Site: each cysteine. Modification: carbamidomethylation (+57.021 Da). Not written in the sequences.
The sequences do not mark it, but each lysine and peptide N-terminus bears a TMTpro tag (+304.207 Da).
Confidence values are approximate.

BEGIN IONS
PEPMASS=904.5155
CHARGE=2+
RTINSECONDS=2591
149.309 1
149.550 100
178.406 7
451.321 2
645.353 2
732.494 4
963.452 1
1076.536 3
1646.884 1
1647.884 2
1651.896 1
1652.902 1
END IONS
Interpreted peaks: y1 at 451.321, b3 at 645.353, y4 at 732.494, b6 at 963.452, b7 at 1076.536
Candidates, best first:
- PQDASCLPALK: 90%
Modified residues: only the fixed ones
Formula: C67[13C]14H136N16[15N]4O23S
Monoisotopic mass: 1807.0159 Da
Error: +0.3 ppm
Explained intensity: 9%
Species: Homo sapiens
Precursor neutral mass: 1807.016 Da
Residues the ladder does not order: P1-D3, A4-C6, P8-L10

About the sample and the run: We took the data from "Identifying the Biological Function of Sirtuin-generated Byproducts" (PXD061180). The sample derives from Homo sapiens. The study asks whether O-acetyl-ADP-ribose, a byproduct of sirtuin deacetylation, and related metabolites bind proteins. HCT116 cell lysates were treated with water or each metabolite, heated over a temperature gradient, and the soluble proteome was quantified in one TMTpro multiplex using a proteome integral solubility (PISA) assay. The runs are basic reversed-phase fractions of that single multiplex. Sample conditions: strain: HCT116; material: cell lysate; extract: soluble fraction after 48-58 °C heat gradient; multiplexed treatments: water control, O-acetyl-ADP-ribose, ADP-ribose, nicotinamide, NAD, AMP (1 mM each). The protease used was trypsin. The mass spectrometer used was Orbitrap Fusion Lumos, with HCD as the fragmentation method.